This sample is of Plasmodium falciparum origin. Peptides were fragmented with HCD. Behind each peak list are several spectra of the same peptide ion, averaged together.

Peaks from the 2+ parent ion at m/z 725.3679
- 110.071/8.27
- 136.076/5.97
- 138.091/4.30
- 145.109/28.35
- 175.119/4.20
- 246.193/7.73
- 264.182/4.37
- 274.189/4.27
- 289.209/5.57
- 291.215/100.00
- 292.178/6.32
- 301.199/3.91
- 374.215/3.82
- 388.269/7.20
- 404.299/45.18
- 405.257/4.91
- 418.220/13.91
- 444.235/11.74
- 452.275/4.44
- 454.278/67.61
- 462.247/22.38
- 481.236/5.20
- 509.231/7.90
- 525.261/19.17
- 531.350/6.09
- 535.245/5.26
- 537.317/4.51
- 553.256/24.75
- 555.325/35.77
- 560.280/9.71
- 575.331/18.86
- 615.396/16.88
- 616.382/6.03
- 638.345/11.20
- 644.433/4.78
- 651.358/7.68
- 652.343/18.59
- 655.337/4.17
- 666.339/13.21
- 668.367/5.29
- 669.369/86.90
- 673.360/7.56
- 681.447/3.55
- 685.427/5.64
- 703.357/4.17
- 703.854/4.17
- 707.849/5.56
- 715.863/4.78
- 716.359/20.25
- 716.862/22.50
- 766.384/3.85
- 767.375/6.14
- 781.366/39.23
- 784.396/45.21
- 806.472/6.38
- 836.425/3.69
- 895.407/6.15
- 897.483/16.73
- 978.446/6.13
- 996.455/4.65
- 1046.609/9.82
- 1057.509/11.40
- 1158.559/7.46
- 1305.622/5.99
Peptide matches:
#1 [iTRAQ4plex]-FTC[Carbamidomethyl]IDNTYK[iTRAQ4plex]	near certain
Calculated mass: 1448.7213 Da
Peak assignments:
y1 +K[iTRAQ4plex] 291.215
y2 +Y 454.278
y3 +T 555.325
y4 +N 669.369
y5 +D 784.396
y6 +I 897.483
y7 +C[Carbamidomethyl] 1057.509
y8 +T 1158.559
b1 +[iTRAQ4plex]-F 292.178
b3 +TC[Carbamidomethyl] 553.256
b4 +I 666.339
b5 +D 781.366
b6 +N 895.407
b7 +T 996.455
y1-NH3 274.189
y3-H2O 537.317
y4-H2O 651.358
y4-NH3 652.343
y5-H2O 766.384
y5-NH3 767.375
b3-H2O 535.245
b7-H2O 978.446
a1 264.182
a3 525.261
a4 638.345
parent-H2O^2 716.359
parent-NH3^2 716.862
imm. Y 136.076
intact tag 145.109